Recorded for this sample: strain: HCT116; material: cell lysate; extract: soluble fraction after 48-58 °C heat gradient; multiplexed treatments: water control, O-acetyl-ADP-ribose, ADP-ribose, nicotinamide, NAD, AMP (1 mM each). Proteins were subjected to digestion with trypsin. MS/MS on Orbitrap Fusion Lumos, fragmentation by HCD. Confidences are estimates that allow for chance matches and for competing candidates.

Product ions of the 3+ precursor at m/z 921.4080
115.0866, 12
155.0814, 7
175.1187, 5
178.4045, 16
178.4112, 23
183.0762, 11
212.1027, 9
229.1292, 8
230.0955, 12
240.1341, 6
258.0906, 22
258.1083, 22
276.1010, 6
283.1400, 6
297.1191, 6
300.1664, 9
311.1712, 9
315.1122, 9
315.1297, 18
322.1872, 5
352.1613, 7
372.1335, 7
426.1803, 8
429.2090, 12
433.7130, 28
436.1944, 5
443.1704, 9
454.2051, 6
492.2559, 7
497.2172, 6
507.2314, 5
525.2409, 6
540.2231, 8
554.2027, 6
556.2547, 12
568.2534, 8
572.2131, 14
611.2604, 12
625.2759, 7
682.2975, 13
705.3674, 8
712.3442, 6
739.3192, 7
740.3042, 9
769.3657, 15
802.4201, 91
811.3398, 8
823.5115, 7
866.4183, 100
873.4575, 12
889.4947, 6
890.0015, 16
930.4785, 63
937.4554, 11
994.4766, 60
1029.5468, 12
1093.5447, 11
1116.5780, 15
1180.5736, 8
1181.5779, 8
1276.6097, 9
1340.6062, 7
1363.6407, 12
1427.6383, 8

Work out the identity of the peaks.
* 175.1187 = y1 +R
* 322.1872 = y2 +F
* 556.2547 = y4 +SM(ox)
* 712.3442 = y6 +GV
* 769.3657 = y7 +G
* 866.4183 = y8 +P
* 433.7130 = y8^2
* 937.4554 = y9 +A
* 994.4766 = y10 +G
* 1093.5447 = y11 +V
* 1180.5736 = y12 +S
* 1340.6062 = y13 +C(cam)
* 1427.6383 = y14 +S
* 258.1083 = b3 +(ac)-SAG
* 315.1297 = b4 +G
* 572.2131 = b6 +PC(cam)
* 740.3042 = b8 +PA
* 811.3398 = b9 +A
* 492.2559 = y4-64
* 705.3674 = y7-64
* 802.4201 = y8-64
* 873.4575 = y9-64
* 930.4785 = y10-64
* 1029.5468 = y11-64
* 1116.5780 = y12-64
* 1276.6097 = y13-64
* 1363.6407 = y14-64
* 183.0762 = b2-18
* 297.1191 = b4-18
* 554.2027 = b6-18
* 155.0814 = internal-GP
* 212.1027 = internal-GGP
* 230.0955 = internal-PC(cam)-28
* 240.1341 = internal-PAA
* 258.0906 = internal-PC(cam)
* 283.1400 = internal-AGGP
* 311.1712 = internal-PAAA
* 315.1122 = internal-GPC(cam)
* 372.1335 = internal-GGPC(cam)
* 426.1803 = internal-PC(cam)PA
* 497.2172 = internal-PC(cam)PAA
* 568.2534 = internal-PC(cam)PAAA
* 1181.5779 = y12+i

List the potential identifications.
(ac)-SAGGPC(cam)PAAAGGGPGGASC(cam)SVGAPGGVSM(ox)FR
Reliability: very strong

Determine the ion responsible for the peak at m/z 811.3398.
m/z 811.3398 is identified as b9, representing the first 9 residues (SAGGPCPAA), charge 1+.

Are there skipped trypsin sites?
Missed sites: 0.

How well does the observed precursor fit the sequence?
By calculation the m/z is 921.4075, which means an error of +0.5 ppm.

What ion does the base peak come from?
m/z 866.4183 is y8: the last 8 residues (PGGVSMFR), charge 1+.